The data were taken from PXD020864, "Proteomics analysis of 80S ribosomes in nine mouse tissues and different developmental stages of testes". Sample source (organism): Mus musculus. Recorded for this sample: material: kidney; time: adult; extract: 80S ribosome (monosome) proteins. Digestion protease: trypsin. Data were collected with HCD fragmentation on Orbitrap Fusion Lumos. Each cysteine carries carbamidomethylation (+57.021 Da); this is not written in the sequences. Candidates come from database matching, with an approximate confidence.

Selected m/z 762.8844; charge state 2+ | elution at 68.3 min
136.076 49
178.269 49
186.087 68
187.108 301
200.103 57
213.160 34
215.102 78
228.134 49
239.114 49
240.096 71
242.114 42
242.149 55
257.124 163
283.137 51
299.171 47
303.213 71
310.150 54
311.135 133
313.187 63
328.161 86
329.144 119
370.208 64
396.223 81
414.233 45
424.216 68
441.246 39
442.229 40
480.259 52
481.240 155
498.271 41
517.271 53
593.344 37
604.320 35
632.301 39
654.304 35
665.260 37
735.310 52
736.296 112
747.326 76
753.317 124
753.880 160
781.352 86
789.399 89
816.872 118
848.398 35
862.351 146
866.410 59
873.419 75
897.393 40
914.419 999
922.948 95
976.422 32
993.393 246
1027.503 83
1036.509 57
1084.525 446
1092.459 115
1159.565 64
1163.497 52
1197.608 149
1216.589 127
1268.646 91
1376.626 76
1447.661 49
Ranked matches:
#1 QGAALGIPYFTACR, 99%
Error: -0.8 ppm; Share of listed intensity explained: 51%; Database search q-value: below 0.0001; From protein: Quinone oxidoreductase (Cryz, P47199); Position in protein: 125-138; Taxon: Mus musculus
Annotation: y5 (654.304), y7 (914.419), y8 (1027.503), y9 (1084.525), y10 (1197.608), y11 (1268.646), b2 (186.087), b3 (257.124), b4 (328.161), b5 (441.246), b6 (498.271), y7-17 (897.393), b3-18 (239.114), b3-17 (240.096), b4-18 (310.150), b4-17 (311.135), b5-17 (424.216), b6-18 (480.259), b6-17 (481.240), b7-18 (593.344), precursor-18(2+) (753.880), int. GAA (200.103), int. ALG (242.149), int. GAAL (313.187), imm Y (136.076)
Probably co-isolated: DVGGIVLANACGPCIGQWDRK (3+), giving b2 (215.102), y2 (303.213), b4 (329.144), b5 (442.229), y4 (604.320), y6 (789.399), y9 (1159.565), y10 (1216.589), y11 (1376.626), y12 (1447.661)